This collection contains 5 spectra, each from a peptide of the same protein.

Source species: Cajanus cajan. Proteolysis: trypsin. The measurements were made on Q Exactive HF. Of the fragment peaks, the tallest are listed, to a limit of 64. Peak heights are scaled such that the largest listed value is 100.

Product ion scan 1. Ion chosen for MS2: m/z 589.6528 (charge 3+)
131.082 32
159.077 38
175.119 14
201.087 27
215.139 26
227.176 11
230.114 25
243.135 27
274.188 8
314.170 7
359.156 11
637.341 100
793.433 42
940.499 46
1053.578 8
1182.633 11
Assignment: SAAEILELFGVPHEVR
Posterior probability: 99%
Labelled peaks: 175.119 y1, 274.188 y2, 637.341 y5, 793.433 y7, 940.499 y8, 1053.578 y9, 1182.633 y10, 159.077 b2, 230.114 b3, 359.156 b4, 131.082 a2, 201.087 int AE, 215.139 int EI-CO, 227.176 int IL, 243.135 int EI, 314.170 int AEI

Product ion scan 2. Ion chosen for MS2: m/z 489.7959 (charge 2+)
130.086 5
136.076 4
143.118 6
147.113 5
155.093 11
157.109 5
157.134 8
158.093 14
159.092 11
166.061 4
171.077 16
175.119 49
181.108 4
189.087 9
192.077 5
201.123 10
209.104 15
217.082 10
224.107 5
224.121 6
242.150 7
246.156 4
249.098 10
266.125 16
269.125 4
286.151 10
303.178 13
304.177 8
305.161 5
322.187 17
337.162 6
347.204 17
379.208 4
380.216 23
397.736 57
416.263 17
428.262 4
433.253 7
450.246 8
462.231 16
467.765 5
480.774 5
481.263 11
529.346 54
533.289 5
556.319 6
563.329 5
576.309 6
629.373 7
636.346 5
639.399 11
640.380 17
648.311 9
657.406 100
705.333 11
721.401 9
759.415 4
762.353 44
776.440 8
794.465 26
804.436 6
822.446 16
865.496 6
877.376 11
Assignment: LAHQLIQR
Posterior probability: 99%
Labelled peaks: 175.119 y1, 303.178 y2, 416.263 y3, 529.346 y4, 657.406 y5, 794.465 y6, 397.736 y6²⁺, 865.496 y7, 433.253 y7²⁺, 322.187 b3, 450.246 b4, 563.329 b5, 157.109 y1-H2O, 158.093 y1-NH3, 286.151 y2-NH3, 640.380 y5-NH3, 304.177 b3-H2O, 157.134 a2, 181.108 int AH-CO, 209.104 int AH, 242.150 int QL, 266.125 int HQ, 337.162 int AHQ, 379.208 int HQL

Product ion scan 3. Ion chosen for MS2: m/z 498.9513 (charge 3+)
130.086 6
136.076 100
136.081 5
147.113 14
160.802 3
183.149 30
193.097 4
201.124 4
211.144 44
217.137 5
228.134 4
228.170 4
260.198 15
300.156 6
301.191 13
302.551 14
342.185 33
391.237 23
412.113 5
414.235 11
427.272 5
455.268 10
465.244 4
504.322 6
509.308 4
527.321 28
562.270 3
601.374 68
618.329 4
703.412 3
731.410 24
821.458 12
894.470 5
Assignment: KVGELFGYPLMLK
Posterior probability: 99%
Labelled peaks: 147.113 y1, 260.198 y2, 391.237 y3, 504.322 y4, 601.374 y5, 301.191 y5²⁺, 821.458 y7, 228.170 b2, 414.235 b4, 527.321 b5, 731.410 b7, 894.470 b8, 618.329 b11²⁺, 130.086 y1-NH3, 211.144 b2-NH3, 509.308 b5-H2O, 703.412 a7, 300.156 int GEL, 342.185 int PLM, 455.268 int PLML, 136.076 imm(Y)

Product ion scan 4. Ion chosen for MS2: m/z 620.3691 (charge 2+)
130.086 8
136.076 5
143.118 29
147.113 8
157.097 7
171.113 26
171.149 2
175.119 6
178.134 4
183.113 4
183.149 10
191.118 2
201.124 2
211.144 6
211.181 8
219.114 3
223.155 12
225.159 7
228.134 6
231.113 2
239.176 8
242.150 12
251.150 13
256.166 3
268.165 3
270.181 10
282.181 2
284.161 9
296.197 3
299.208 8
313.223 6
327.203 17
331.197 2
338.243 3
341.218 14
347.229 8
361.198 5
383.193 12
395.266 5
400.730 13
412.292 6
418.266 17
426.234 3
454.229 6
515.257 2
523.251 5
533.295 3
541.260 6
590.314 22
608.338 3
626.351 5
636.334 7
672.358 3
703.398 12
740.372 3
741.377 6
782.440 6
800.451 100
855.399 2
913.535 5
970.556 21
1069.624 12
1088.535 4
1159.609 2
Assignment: AVVGLPLGDASLK
Posterior probability: 99%
Labelled peaks: 147.113 y1, 347.229 y3, 418.266 y4, 533.295 y5, 590.314 y6, 703.398 y7, 800.451 y8, 400.730 y8²⁺, 913.535 y9, 970.556 y10, 1069.624 y11, 171.113 b2, 270.181 b3, 327.203 b4, 130.086 y1-NH3, 782.440 y8-H2O, 143.118 a2, 299.208 a4, 157.097 int VG, 183.113 int SL-H2O, 183.149 int LP-CO, 201.124 int SL, 211.144 int LP, 256.166 int VVG, 268.165 int GLP, 383.193 int PLGD, 454.229 int PLGDA, 541.260 int PLGDAS

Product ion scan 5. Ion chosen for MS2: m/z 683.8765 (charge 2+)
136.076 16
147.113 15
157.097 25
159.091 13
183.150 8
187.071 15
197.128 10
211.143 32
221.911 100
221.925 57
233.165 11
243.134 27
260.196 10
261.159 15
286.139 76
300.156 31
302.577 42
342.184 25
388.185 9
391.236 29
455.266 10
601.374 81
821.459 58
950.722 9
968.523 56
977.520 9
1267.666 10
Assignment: VGELFGYPLMLK
Posterior probability: 99%
Labelled peaks: 147.113 y1, 260.196 y2, 391.236 y3, 601.374 y5, 821.459 y7, 968.523 y8, 1267.666 y11, 157.097 b2, 286.139 b3, 183.150 int PL-CO, 187.071 int GE, 211.143 int PL, 233.165 int LF-CO, 243.134 int EL, 261.159 int LF, 300.156 int GEL, 342.184 int PLM, 455.266 int PLML, 136.076 imm(Y)

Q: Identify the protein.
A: phosphoribosylaminoimidazole carboxylase (KK1_007170, A0A151U5B8).

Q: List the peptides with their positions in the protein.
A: KVGELFGYPLMLK (206-218), VGELFGYPLMLK (207-218), AVVGLPLGDASLK (387-399), LAHQLIQR (420-427), SAAEILELFGVPHEVR (501-516).

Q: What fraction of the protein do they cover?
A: Coverage = 50/646 residues = 8%.